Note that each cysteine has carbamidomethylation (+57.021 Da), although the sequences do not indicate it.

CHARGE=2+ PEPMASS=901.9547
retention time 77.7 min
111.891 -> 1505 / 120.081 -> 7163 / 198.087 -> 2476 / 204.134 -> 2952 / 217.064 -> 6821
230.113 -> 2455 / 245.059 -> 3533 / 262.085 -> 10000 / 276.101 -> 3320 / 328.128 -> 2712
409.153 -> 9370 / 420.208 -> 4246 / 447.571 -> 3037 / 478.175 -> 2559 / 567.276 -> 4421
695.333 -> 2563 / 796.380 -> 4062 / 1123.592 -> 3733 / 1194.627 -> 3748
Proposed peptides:
1) M(+15.99)NFSIATLLTQFSEGK | 99%
PTMs: oxidation on M1 | Molecular formula: C80H127N19O26S | Precursor mass error: +1.6 ppm | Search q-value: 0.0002 | Precursor neutral mass: 1801.895 Da | Order not shown by the fragments: M1-N2, S4-I5, T7-L9, S13-E14, G15-K16
Fragment ions: 204.134 is y2+, 420.208 is y4+, 567.276 is y5+, 695.333 is y6+, 796.380 is y7+, 1123.592 is y10+, 1194.627 is y11+, 262.085 is b2+, 409.153 is b3+, 198.087 is b2-CH4SO+, 245.059 is b2-NH3+, 478.175 is b4-H2O+, 230.113 is int(TQ), 120.081 is Imm-F

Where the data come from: The sample was sourced from Synechococcus elongatus PCC 7942 = FACHB-805. Recorded for this sample: strain: PCC 7942; material: isolated thylakoid membranes; genotype: wild type; medium: BG11; treatment: growth light (40 µmol photons m-2 s-1); time: 14 days. The proteins were cleaved with trypsin. Spectrometer: Q Exactive.